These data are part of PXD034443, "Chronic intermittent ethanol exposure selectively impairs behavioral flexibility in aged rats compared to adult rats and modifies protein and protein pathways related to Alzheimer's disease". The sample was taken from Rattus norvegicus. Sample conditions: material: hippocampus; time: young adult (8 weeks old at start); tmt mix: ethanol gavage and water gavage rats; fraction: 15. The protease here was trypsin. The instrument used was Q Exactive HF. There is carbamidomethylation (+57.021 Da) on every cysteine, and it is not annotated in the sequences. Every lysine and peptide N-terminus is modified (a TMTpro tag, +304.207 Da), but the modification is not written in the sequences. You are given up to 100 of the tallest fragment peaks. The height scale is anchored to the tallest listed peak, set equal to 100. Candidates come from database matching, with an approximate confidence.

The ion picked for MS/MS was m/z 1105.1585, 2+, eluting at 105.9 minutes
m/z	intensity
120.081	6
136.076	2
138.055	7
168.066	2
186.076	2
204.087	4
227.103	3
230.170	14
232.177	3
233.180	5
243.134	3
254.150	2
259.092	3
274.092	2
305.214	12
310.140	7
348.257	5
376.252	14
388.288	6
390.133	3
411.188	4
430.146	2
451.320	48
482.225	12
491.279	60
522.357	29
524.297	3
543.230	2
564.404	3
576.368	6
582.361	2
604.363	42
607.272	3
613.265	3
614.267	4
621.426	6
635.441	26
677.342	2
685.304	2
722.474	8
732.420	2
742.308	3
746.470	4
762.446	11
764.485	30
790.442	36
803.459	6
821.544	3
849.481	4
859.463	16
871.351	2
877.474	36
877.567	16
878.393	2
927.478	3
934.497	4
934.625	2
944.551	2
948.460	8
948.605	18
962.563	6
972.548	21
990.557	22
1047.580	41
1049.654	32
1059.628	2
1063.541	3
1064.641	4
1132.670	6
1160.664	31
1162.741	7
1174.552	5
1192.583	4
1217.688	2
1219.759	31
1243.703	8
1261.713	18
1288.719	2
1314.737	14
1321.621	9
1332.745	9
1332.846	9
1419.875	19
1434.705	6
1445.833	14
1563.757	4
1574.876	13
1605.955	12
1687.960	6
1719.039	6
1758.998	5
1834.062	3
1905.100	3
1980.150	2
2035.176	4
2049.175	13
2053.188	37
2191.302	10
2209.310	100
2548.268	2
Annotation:
451.32 → y1
522.36 → y2
635.44 → y3
764.49 → y4
877.57 → y5
948.61 → y6
1049.65 → y7
1162.74 → y8
1219.76 → y9
1332.85 → y10
1419.88 → y11
1605.96 → y12
1719.04 → y13
1834.06 → y14
376.25 → b1
491.28 → b2
604.36 → b3
790.44 → b4
877.47 → b5
990.56 → b6
1047.58 → b7
1160.66 → b8
1261.71 → b9
1332.75 → b10
1445.83 → b11
1574.88 → b12
1687.96 → b13
1759.00 → b14
746.47 → y4-18
859.46 → b5-18
972.55 → b6-18
1243.70 → b9-18
1314.74 → b10-18
348.26 → a1
576.37 → a3
762.45 → a4
849.48 → a5
962.56 → a6
1132.67 → a8
2209.31 → parent
243.13 → IE internal
305.21 → cleaved tag
Rank 1: ADIWSLGITAIELAK
Match confidence: 0.99
Modifications: only the fixed ones
Chemical formula: C90[13C]14H171N19[15N]4O28
Backbone bonds with an ion: 14 of 14
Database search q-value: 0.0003
Order taken from the database: none